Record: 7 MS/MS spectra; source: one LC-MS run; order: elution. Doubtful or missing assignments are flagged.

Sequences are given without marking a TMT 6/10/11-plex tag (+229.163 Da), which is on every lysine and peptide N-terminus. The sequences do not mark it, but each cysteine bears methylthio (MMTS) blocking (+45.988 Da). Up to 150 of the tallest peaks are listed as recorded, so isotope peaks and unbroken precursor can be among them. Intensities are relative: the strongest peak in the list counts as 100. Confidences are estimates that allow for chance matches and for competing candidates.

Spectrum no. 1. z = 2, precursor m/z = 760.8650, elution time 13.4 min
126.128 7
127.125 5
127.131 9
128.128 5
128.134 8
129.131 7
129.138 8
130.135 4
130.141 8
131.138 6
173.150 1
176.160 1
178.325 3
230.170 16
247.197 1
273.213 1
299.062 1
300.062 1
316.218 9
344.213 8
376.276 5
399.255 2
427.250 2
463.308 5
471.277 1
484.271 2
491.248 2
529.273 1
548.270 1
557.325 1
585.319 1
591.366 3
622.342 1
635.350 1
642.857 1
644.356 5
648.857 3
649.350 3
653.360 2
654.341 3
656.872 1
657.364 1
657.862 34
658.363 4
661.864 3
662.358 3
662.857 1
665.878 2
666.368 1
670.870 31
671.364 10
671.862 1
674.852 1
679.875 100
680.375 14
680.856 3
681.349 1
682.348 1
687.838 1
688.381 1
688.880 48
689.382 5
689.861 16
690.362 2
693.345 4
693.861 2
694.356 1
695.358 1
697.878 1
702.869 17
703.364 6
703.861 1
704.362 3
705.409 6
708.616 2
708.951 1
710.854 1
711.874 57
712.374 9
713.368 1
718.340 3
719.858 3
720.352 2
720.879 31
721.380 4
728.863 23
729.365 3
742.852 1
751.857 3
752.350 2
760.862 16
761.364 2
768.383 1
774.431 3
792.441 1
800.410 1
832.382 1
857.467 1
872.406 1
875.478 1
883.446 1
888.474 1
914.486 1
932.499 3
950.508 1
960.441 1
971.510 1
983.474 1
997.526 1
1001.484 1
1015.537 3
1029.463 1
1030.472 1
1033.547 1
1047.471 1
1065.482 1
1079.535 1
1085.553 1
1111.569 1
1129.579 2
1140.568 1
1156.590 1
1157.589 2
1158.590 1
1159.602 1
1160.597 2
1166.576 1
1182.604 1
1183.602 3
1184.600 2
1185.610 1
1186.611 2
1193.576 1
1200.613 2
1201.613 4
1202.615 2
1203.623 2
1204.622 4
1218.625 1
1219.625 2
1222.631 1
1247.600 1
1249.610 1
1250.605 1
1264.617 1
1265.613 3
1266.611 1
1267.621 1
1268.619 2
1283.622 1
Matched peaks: 376.28 (y_1) | 463.31 (y_2) | 591.37 (y_3) | 705.41 (y_4) | 792.44 (y_5) | 1030.47 (y_7) | 344.21 (b_1) | 491.25 (b_2) | 548.27 (b_3) | 688.38 (y_4-NH3) | 774.43 (y_5-H2O) | 875.48 (y_6-H3PO4) | 932.50 (y_7-H3PO4) | 1079.54 (y_8-H3PO4) | 427.25 (b_2-CH4SO) | 484.27 (b_3-CH4SO) | 718.34 (b_5-H3PO4) | 832.38 (b_6-H3PO4) | 960.44 (b_7-H3PO4) | 1047.47 (b_8-H3PO4) | 316.22 (a_1) | 711.87 (precursor-H3PO4++) | 728.86 (precursor-CH4SO++) | 751.86 (precursor-H2O++) | 760.86 (precursor++) | 230.17 (intact tag) | 126.13 (reporter) | 127.13 (reporter) | 127.13 (reporter) | 128.13 (reporter) | 128.13 (reporter) | 129.13 (reporter) | 129.14 (reporter) | 130.14 (reporter) | 130.14 (reporter) | 131.14 (reporter) | 712.37 (precursor-H3PO4++ isotope) | 729.37 (precursor-CH4SO++ isotope) | 761.36 (precursor++ isotope)
Suggested sequence: NM(ox)GT(ph)SNQSK, 80%; else NM(ox)GTS(ph)NQSK, 20%
Positional isomers that this scan does not fully resolve.
Measured neutral mass: 1519.715 Da

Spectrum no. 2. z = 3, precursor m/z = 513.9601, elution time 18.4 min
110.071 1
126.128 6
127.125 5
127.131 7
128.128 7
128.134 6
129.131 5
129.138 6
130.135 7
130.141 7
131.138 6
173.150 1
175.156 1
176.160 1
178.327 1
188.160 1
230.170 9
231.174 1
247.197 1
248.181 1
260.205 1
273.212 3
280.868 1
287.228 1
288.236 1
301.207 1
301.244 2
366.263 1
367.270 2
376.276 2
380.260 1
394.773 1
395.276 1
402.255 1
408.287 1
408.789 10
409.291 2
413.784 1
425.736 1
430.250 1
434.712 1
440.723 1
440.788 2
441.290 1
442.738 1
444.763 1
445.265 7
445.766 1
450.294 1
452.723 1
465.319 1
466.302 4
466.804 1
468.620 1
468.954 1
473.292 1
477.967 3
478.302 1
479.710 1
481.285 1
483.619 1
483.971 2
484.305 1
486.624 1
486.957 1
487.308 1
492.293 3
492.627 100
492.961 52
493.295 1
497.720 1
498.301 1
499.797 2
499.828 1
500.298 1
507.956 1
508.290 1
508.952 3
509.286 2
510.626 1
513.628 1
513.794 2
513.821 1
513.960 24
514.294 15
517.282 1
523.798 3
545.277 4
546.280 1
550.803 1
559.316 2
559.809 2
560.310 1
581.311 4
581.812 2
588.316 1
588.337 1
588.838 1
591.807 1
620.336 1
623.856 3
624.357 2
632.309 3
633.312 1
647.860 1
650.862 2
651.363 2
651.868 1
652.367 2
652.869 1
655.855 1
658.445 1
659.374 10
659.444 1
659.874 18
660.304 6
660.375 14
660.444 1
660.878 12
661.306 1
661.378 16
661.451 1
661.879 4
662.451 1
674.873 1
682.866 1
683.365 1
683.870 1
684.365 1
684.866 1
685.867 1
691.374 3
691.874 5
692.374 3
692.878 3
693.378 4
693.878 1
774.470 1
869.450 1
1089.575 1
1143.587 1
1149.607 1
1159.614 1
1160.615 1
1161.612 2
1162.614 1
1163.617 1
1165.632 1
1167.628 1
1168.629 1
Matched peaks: 376.28 (y_1) | 367.27 (y_2++) | 440.79 (y_3++) | 498.30 (y_4++) | 620.34 (y_6++) | 301.21 (b_1) | 430.25 (b_2) | 545.28 (b_3) | 660.30 (b_4) | 408.79 (y_3-CH4SO++) | 466.30 (y_4-CH4SO++) | 588.34 (y_6-CH4SO++) | 273.21 (a_1) | 402.26 (a_2) | 517.28 (a_3) | 632.31 (a_4) | 492.63 (precursor-CH4SO+++) | 507.96 (precursor-H2O+++) | 513.96 (precursor+++) | 230.17 (intact tag) | 126.13 (reporter) | 127.13 (reporter) | 127.13 (reporter) | 128.13 (reporter) | 128.13 (reporter) | 129.13 (reporter) | 129.14 (reporter) | 130.14 (reporter) | 130.14 (reporter) | 131.14 (reporter) | 231.17 (intact tag isotope) | 409.29 (y_3-CH4SO++ isotope) | 441.29 (y_3++ isotope) | 466.80 (y_4-CH4SO++ isotope) | 492.96 (precursor-CH4SO+++ isotope) | 493.30 (precursor-CH4SO+++ 2nd isotope) | 508.29 (precursor-H2O+++ isotope) | 514.29 (precursor+++ isotope) | 546.28 (b_3 isotope) | 588.84 (y_6-CH4SO++ isotope) | 633.31 (a_4 isotope)
Suggested sequence: AEDDM(ox)KK, 90%
Bond coverage: 6 of 6
Measured neutral mass: 1538.858 Da

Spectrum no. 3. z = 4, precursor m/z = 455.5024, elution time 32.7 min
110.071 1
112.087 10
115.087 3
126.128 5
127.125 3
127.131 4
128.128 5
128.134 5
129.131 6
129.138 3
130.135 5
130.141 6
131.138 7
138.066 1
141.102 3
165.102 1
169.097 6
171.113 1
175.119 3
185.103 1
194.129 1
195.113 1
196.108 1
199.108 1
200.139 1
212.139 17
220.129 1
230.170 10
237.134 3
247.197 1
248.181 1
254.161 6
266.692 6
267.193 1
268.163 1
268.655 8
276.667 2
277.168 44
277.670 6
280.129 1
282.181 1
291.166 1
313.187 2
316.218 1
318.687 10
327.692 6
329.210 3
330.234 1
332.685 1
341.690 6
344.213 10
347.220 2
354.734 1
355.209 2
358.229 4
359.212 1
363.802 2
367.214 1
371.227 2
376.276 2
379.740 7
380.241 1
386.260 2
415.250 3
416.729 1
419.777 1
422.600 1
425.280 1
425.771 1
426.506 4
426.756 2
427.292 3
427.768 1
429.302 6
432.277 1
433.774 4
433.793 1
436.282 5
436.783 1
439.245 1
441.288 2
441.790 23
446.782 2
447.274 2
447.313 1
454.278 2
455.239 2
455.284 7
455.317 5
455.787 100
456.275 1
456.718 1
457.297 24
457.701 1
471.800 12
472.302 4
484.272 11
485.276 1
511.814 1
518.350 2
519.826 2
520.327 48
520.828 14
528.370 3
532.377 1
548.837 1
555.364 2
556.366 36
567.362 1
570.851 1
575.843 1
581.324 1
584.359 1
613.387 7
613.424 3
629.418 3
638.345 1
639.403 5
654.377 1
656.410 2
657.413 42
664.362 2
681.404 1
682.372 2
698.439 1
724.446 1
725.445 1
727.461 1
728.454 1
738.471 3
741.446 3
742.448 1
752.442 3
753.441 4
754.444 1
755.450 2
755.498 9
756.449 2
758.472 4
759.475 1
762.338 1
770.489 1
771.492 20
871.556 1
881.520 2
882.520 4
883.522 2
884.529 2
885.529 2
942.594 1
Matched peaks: 175.12 (y_1) | 532.38 (y_2) | 266.69 (y_2++) | 758.47 (y_4) | 379.74 (y_4++) | 871.56 (y_5) | 436.28 (y_5++) | 942.59 (y_6) | 471.80 (y_6++) | 520.33 (y_7++) | 347.22 (y_7+++) | 570.85 (y_8++) | 358.23 (b_1) | 415.25 (b_2) | 741.45 (y_4-NH3) | 371.23 (y_4-NH3++) | 427.77 (y_5-NH3++) | 511.81 (y_7-NH3++) | 484.27 (b_3-H3PO4) | 581.32 (b_4-H3PO4) | 682.37 (b_5-H3PO4) | 762.34 (b_5-H2O) | 330.23 (a_1) | 282.18 (internal-PAL) | 584.36 (internal-PEK) | 112.09 (immonium R-NH3) | 230.17 (intact tag) | 126.13 (reporter) | 127.13 (reporter) | 127.13 (reporter) | 128.13 (reporter) | 128.13 (reporter) | 129.13 (reporter) | 129.14 (reporter) | 130.14 (reporter) | 130.14 (reporter) | 131.14 (reporter) | 267.19 (y_2++ isotope) | 380.24 (y_4++ isotope) | 436.78 (y_5++ isotope) | 472.30 (y_6++ isotope) | 485.28 (b_3-H3PO4 isotope) | 520.83 (y_7++ isotope) | 742.45 (y_4-NH3 isotope) | 759.48 (y_4 isotope)
Suggested sequence: QGS(ph)PTPALPEKR, 99%
Bond coverage: 9 of 11
Measured neutral mass: 1817.980 Da

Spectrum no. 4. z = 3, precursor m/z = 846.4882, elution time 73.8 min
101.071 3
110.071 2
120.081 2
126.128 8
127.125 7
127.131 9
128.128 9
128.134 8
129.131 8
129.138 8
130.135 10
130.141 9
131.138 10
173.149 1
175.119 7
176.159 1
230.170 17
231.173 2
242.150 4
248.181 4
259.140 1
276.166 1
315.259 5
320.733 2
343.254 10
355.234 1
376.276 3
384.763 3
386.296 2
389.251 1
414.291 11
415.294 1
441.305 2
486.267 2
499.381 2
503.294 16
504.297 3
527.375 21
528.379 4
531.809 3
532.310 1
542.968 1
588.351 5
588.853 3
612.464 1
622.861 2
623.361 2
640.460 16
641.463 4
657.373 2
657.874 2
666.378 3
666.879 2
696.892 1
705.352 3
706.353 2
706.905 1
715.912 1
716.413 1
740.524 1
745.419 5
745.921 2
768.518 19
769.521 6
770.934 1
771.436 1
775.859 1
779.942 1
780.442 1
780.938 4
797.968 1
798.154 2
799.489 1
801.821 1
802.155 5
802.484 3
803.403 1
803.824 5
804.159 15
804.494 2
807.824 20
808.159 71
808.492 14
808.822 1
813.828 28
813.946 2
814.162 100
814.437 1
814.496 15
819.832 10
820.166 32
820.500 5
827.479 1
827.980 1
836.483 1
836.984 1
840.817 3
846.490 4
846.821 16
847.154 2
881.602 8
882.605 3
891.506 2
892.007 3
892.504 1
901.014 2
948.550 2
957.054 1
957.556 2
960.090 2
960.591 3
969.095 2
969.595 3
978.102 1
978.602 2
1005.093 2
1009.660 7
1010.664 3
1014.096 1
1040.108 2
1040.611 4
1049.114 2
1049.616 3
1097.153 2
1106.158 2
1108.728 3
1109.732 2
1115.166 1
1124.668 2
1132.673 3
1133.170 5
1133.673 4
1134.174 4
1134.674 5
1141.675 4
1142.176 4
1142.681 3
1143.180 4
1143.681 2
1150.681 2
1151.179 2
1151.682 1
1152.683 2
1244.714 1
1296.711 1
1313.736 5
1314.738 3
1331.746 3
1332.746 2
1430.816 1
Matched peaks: 175.12 (y_1) | 276.17 (y_2) | 389.25 (y_3) | 503.29 (y_4) | 705.35 (y_6) | 531.81 (y_7++) | 588.35 (y_8++) | 343.25 (b_1) | 414.29 (b_2) | 527.38 (b_3) | 640.46 (b_4) | 768.52 (b_5) | 881.60 (b_6) | 1009.66 (b_7) | 1108.73 (b_8) | 259.14 (y_2-NH3) | 486.27 (y_4-NH3) | 1244.71 (y_9-H3PO4) | 622.86 (y_9-H3PO4++) | 1331.75 (y_10-H3PO4) | 666.38 (y_10-H3PO4++) | 1430.82 (y_11-H3PO4) | 715.91 (y_11-H3PO4++) | 779.94 (y_12-H3PO4++) | 836.48 (y_13-H3PO4++) | 957.05 (y_15-H3PO4++) | 1049.11 (y_17-H3PO4++) | 969.10 (b_14-H3PO4++) | 315.26 (a_1) | 386.30 (a_2) | 499.38 (a_3) | 612.46 (a_4) | 740.52 (a_5) | 813.83 (precursor-H3PO4+++) | 840.82 (precursor-NH3+++) | 846.49 (precursor+++) | 355.23 (internal-LIQ) | 101.07 (immonium Q) | 230.17 (intact tag) | 126.13 (reporter) | 127.13 (reporter) | 127.13 (reporter) | 128.13 (reporter) | 128.13 (reporter) | 129.13 (reporter) | 129.14 (reporter) | 130.14 (reporter) | 130.14 (reporter) | 131.14 (reporter) | 231.17 (intact tag isotope) | 415.29 (b_2 isotope) | 504.30 (y_4 isotope) | 528.38 (b_3 isotope) | 532.31 (y_7++ isotope) | 588.85 (y_8++ isotope) | 623.36 (y_9-H3PO4++ isotope) | 641.46 (b_4 isotope) | 666.88 (y_10-H3PO4++ isotope) | 706.35 (y_6 isotope) | 716.41 (y_11-H3PO4++ isotope) | 769.52 (b_5 isotope) | 780.44 (y_12-H3PO4++ isotope) | 836.98 (y_13-H3PO4++ isotope) | 882.61 (b_6 isotope) | 957.56 (y_15-H3PO4++ isotope) | 969.60 (b_14-H3PO4++ isotope) | 1010.66 (b_7 isotope) | 1049.62 (y_17-H3PO4++ isotope) | 1109.73 (b_8 isotope) | 1332.75 (y_10-H3PO4 isotope)
Suggested sequence: LALIQLQVSS(ph)IKSDNLTR, 95%
Bond coverage: 15 of 17
Measured neutral mass: 2536.443 Da

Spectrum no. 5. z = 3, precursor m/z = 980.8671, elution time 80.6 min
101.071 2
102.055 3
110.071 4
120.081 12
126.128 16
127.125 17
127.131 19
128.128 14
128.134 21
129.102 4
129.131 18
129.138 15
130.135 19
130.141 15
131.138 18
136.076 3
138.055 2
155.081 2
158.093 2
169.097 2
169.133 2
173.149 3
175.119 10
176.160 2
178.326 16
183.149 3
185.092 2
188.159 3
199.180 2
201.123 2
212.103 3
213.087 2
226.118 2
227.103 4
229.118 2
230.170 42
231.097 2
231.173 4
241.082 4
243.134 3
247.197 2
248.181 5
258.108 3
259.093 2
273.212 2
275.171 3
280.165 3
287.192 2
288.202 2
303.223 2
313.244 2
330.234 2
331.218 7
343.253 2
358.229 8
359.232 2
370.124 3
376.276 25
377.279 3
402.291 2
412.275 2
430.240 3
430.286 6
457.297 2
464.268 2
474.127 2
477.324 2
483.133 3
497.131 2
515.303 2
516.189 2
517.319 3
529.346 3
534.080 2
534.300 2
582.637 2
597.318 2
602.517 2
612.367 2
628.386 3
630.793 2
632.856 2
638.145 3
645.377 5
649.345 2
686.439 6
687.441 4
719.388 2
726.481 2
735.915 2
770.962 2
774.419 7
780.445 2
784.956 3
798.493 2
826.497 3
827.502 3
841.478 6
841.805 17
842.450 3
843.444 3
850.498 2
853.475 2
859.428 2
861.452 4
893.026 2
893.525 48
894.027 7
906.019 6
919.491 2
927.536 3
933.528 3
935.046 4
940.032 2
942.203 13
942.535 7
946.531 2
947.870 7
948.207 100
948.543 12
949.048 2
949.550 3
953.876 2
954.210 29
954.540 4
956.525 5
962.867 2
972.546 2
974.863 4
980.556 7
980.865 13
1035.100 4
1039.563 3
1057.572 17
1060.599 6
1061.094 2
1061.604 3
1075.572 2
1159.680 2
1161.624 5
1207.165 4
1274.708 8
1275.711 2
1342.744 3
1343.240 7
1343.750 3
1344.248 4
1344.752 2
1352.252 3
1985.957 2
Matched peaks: 175.12 (y_1) | 288.20 (y_2) | 529.35 (y_4) | 919.49 (y_7) | 1161.62 (y_9) | 1274.71 (y_10) | 893.53 (y_13++) | 331.22 (b_1) | 430.29 (b_2) | 517.32 (b_3) | 645.38 (b_4) | 774.42 (b_5) | 861.45 (b_6) | 158.09 (y_1-NH3) | 935.05 (y_14-H3PO4++) | 1035.10 (y_16-H3PO4++) | 1075.57 (y_16-NH3++) | 1207.17 (y_19-H3PO4++) | 412.28 (b_2-H2O) | 956.53 (b_7-H2O) | 1057.57 (b_8-H3PO4) | 784.96 (b_11-H3PO4++) | 906.02 (b_13-H3PO4++) | 303.22 (a_1) | 402.29 (a_2) | 948.21 (precursor-H3PO4+++) | 974.86 (precursor-H2O+++) | 980.87 (precursor+++) | 155.08 (internal-PG) | 201.12 (internal-SL) | 243.13 (internal-LE) | 258.11 (internal-QE) | 101.07 (immonium Q) | 102.06 (immonium E) | 120.08 (immonium F) | 230.17 (intact tag) | 126.13 (reporter) | 127.13 (reporter) | 127.13 (reporter) | 128.13 (reporter) | 128.13 (reporter) | 129.13 (reporter) | 129.14 (reporter) | 130.14 (reporter) | 130.14 (reporter) | 131.14 (reporter) | 231.17 (intact tag isotope) | 894.03 (y_13++ isotope) | 948.54 (precursor-H3PO4+++ isotope) | 1275.71 (y_10 isotope)
Suggested sequence: TVSQESLT(ph)PGKLEINFEQLLR, 98%
Bond coverage: 13 of 20
Measured neutral mass: 2939.579 Da

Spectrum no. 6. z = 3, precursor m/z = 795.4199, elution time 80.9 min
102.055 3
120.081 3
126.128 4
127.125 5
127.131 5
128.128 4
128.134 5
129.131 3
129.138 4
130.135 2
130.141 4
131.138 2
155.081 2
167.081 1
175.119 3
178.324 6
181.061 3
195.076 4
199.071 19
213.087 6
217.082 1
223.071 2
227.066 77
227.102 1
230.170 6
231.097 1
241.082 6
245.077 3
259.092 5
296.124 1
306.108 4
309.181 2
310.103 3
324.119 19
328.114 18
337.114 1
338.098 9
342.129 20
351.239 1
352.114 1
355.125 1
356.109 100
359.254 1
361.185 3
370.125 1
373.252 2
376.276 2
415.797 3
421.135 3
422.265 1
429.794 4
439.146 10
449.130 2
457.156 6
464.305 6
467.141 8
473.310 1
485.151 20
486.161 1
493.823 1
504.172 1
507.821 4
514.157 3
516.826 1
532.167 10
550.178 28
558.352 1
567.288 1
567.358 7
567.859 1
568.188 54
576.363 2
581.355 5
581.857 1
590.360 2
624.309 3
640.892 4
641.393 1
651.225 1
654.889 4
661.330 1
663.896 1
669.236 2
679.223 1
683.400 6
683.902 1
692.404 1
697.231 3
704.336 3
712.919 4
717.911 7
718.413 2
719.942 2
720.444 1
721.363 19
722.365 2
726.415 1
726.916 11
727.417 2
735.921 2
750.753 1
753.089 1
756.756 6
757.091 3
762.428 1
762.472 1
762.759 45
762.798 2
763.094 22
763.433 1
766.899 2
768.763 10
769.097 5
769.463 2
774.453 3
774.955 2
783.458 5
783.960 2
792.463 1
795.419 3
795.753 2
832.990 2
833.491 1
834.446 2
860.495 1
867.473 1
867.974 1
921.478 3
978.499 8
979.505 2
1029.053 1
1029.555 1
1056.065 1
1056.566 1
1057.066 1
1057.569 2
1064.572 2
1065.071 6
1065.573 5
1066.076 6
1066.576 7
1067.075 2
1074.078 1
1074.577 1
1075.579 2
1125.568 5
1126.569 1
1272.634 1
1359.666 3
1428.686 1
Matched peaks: 175.12 (y_1) | 567.29 (y_5) | 624.31 (y_6) | 721.36 (y_7) | 361.19 (y_7++) | 834.45 (y_8) | 921.48 (y_9) | 978.50 (y_10) | 1125.57 (y_11) | 1272.63 (y_12) | 1359.67 (y_13) | 373.25 (b_3++) | 429.79 (b_4++) | 704.34 (y_7-NH3) | 1428.69 (y_14-H3PO4) | 464.31 (b_5-H3PO4++) | 507.82 (b_6-H3PO4++) | 581.36 (b_7-H3PO4++) | 654.89 (b_8-H3PO4++) | 683.40 (b_9-H3PO4++) | 726.92 (b_10-H3PO4++) | 766.90 (b_10-H2O++) | 783.46 (b_11-H3PO4++) | 860.50 (b_13-H3PO4++) | 762.76 (precursor-H3PO4+++) | 795.42 (precursor+++) | 120.08 (immonium F) | 230.17 (intact tag) | 126.13 (reporter) | 127.13 (reporter) | 127.13 (reporter) | 128.13 (reporter) | 128.13 (reporter) | 129.13 (reporter) | 129.14 (reporter) | 130.14 (reporter) | 130.14 (reporter) | 131.14 (reporter) | 581.86 (b_7-H3PO4++ isotope) | 683.90 (b_9-H3PO4++ isotope) | 722.37 (y_7 isotope) | 727.42 (b_10-H3PO4++ isotope) | 763.09 (precursor-H3PO4+++ isotope) | 763.43 (precursor-H3PO4+++ 2nd isotope) | 783.96 (b_11-H3PO4++ isotope) | 795.75 (precursor+++ isotope) | 979.51 (y_10 isotope) | 1126.57 (y_11 isotope)
Suggested sequence: GKTLS(ph)SFFGSLPGFSSAR, 90%; else GKTLSS(ph)FFGSLPGFSSAR, 10%
Positional isomers that this scan does not fully resolve.
Bond coverage: 12 of 17
Measured neutral mass: 2383.238 Da

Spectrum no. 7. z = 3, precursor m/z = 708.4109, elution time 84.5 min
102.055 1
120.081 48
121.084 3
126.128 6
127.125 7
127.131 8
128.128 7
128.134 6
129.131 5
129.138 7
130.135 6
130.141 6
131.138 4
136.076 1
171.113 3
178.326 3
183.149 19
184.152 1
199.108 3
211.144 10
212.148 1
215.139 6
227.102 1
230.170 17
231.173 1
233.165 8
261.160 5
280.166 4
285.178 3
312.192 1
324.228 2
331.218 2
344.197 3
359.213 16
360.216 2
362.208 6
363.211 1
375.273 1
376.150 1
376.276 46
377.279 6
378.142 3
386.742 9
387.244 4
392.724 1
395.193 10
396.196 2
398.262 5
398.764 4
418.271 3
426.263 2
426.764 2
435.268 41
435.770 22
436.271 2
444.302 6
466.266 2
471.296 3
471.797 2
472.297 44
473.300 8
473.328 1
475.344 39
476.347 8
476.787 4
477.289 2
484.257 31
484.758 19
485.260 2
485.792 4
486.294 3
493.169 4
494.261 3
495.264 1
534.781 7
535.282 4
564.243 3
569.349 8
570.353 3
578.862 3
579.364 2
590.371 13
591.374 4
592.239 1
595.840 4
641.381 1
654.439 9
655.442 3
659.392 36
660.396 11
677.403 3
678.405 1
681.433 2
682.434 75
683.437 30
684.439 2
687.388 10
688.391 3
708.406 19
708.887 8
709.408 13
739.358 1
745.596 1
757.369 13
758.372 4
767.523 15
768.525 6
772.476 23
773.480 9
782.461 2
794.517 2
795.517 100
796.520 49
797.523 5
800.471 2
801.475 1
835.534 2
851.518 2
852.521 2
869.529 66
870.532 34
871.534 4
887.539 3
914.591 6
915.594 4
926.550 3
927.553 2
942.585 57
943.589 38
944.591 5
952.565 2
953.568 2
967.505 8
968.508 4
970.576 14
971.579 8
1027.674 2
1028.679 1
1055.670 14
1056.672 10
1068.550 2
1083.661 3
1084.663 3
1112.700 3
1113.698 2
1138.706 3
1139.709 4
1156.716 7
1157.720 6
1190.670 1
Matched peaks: 376.28 (y_1) | 475.34 (y_2) | 590.37 (y_3) | 757.37 (y_4) | 967.51 (y_6) | 484.26 (y_6++) | 1068.55 (y_7) | 534.78 (y_7++) | 359.21 (b_1) | 472.30 (b_2) | 569.35 (b_3) | 682.43 (b_4) | 795.52 (b_5) | 942.59 (b_6) | 1055.67 (b_7) | 1156.72 (b_8) | 659.39 (y_4-H3PO4) | 739.36 (y_4-H2O) | 772.48 (y_5-H3PO4) | 386.74 (y_5-H3PO4++) | 869.53 (y_6-H3PO4) | 435.27 (y_6-H3PO4++) | 970.58 (y_7-H3PO4) | 485.79 (y_7-H3PO4++) | 1083.66 (y_8-H3PO4) | 1138.71 (b_8-H2O) | 331.22 (a_1) | 444.30 (a_2) | 654.44 (a_4) | 767.52 (a_5) | 914.59 (a_6) | 1027.67 (a_7) | 708.41 (precursor+++) | 171.11 (internal-TP-CO) | 183.15 (internal-LP-CO) | 199.11 (internal-TP) | 211.14 (internal-LP) | 215.14 (internal-IT) | 233.17 (internal-IF-CO) | 261.16 (internal-IF) | 312.19 (internal-ITP) | 324.23 (internal-LPL) | 344.20 (internal-FIT-H2O) | 362.21 (internal-FIT) | 378.14 (internal-PLS(ph)) | 471.30 (internal-PLIF) | 493.17 (internal-PLS(ph)D) | 592.24 (internal-PLS(ph)DV) | 102.06 (immonium E) | 120.08 (immonium F) | 230.17 (intact tag) | 126.13 (reporter) | 127.13 (reporter) | 127.13 (reporter) | 128.13 (reporter) | 128.13 (reporter) | 129.13 (reporter) | 129.14 (reporter) | 130.14 (reporter) | 130.14 (reporter) | 131.14 (reporter) | 121.08 (immonium F isotope) | 184.15 (internal-LP-CO isotope) | 212.15 (internal-LP isotope) | 231.17 (intact tag isotope) | 360.22 (b_1 isotope) | 363.21 (internal-FIT isotope) | 377.28 (y_1 isotope) | 387.24 (y_5-H3PO4++ isotope) | 435.77 (y_6-H3PO4++ isotope) | 436.27 (y_6-H3PO4++ 2nd isotope) | 473.30 (b_2 isotope) | 476.35 (y_2 isotope) | 484.76 (y_6++ isotope) | 485.26 (y_6++ 2nd isotope) | 486.29 (y_7-H3PO4++ isotope) | 535.28 (y_7++ isotope) | 570.35 (b_3 isotope) | 591.37 (y_3 isotope) | 655.44 (a_4 isotope) | 660.40 (y_4-H3PO4 isotope) | 683.44 (b_4 isotope) | 684.44 (b_4 2nd isotope) | 758.37 (y_4 isotope) | 768.53 (a_5 isotope) | 773.48 (y_5-H3PO4 isotope) | 796.52 (b_5 isotope) | 797.52 (b_5 2nd isotope) | 870.53 (y_6-H3PO4 isotope) | 871.53 (y_6-H3PO4 2nd isotope) | 915.59 (a_6 isotope) | 943.59 (b_6 isotope) | 944.59 (b_6 2nd isotope) | 968.51 (y_6 isotope) | 971.58 (y_7-H3PO4 isotope) | 1028.68 (a_7 isotope) | 1056.67 (b_7 isotope) | 1084.66 (y_8-H3PO4 isotope) | 1139.71 (b_8-H2O isotope) | 1157.72 (b_8 isotope)
Suggested sequence: ELPLIFITPLS(ph)DVK, 99%
Bond coverage: 12 of 13
Measured neutral mass: 2122.211 Da

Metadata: Organism(s): Mus musculus. The sample: strain: C57BL/6J; material: quadriceps muscle; extract: TiO2 phosphopeptide enrichment (acetyl-lysine flow-through); sex: male; mixed groups: young, aged, aged + Corylin, pooled reference. Protease used: trypsin. The mass spectrometer used for acquisition was Orbitrap Fusion Lumos.